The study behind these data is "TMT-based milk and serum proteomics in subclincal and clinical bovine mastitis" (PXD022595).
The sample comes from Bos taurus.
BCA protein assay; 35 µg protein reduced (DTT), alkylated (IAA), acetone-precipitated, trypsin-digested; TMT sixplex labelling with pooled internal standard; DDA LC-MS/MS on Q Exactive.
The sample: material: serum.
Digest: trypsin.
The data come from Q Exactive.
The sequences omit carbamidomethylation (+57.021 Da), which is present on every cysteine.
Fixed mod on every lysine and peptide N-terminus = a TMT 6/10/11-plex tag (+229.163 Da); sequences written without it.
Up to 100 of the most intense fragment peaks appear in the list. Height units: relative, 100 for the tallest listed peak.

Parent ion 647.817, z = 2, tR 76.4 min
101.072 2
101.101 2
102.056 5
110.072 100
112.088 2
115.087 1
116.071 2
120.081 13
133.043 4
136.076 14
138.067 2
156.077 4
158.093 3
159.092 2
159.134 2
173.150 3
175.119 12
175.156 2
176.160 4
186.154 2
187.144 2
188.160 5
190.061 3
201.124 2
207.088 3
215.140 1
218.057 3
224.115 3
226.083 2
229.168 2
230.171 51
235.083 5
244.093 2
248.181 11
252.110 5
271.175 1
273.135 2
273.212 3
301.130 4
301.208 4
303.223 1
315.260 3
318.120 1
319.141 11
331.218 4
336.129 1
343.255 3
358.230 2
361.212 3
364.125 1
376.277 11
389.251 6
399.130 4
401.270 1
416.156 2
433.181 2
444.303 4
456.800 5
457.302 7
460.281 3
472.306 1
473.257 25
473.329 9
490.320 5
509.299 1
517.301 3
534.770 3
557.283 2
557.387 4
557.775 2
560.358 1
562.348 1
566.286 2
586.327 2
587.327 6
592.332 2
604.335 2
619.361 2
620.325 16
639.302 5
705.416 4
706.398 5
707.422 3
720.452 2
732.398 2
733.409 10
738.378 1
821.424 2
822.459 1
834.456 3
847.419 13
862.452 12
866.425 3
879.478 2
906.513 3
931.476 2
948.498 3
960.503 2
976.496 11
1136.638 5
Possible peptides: {"AGDFLENHY": 0.99}
Elemental formula: C56[13C]4H84N13[15N]O18; Theoretical neutral mass: 1293.6193 Da; Intensity explained: 57%; Bond coverage: 8 of 8; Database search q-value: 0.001; Termini: one end was not made by the enzyme
Assignments: 110.072 immonium H; 230.171 intact tag; 473.257 b(3); 620.325 b(4); 136.076 immonium Y; 120.081 immonium F; 862.452 b(6); 976.496 b(7); 319.141 y(2); 733.409 b(5); 102.056 immonium E; 252.110 int(NH); 639.302 parent-17^2; 705.416 a(5); 301.130 y(2)-18; 301.208 b(1); 834.456 a(6); 224.115 int(NH-28); 273.212 a(1); 948.498 a(7); 592.332 a(4); 416.156 y(3)-17; 433.181 y(3); 244.093 int(EN); 557.283 b(8)^2; 358.230 b(2); 226.083 int(EN-18)